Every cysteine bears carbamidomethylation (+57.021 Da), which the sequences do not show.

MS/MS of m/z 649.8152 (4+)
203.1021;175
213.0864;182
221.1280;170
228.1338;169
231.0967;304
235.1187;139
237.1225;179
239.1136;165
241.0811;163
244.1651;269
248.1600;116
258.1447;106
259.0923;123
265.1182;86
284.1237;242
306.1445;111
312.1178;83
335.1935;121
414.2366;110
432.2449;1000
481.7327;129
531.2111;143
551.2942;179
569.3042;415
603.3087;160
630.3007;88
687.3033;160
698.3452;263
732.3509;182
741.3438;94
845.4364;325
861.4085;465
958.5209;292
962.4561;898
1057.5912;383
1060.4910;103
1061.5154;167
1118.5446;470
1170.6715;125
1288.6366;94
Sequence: ATEEASDKVETFGLGVTYEHPSTK - 0.90
Modifications: none | Calculated monoisotopic mass: 2595.2340 Da | Mass error: -0.9 ppm | Matched intensity: 69% | Backbone bonds with an ion: 9 of 23 | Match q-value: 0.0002 | Observed mass: 2595.232 Da | Stretches of unproven order: A1-L14, T23-K24
What each peak is: 432.2449 y4; 962.4561 y8; 1118.5446 y10; 861.4085 y7; 569.3042 y5; 231.0967 internal TE; 698.3452 y6; 284.1237 b3-H2O; 213.0864 internal TE-H2O; 551.2942 y5-H2O; 237.1225 internal TY-CO; 203.1021 internal TE-CO; 228.1338 internal GLG; 1061.5154 y9; 241.0811 internal EE-H2O; 235.1187 internal HP; 481.7327 y8(2+); 259.0923 internal EE; 335.1935 y3; 248.1600 y2; 306.1445 internal TFG; 414.2366 y4-H2O; 258.1447 internal GVT; 265.1182 internal TY
Likely interfering peptide: KLVILEGELER, charge 2, m/z 649.89; its peaks: 603.3087 y5; 732.3509 y6; 845.4364 y7; 958.5209 y8; 1057.5912 y9; 1170.6715 y10

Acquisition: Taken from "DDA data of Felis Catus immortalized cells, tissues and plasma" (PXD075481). Organism of origin: Felis catus. Recorded for this sample: material: brain tissue; health: healthy. The digest was prepared with trypsin. Mass spectrometer Q Exactive HF, fragmentation HCD.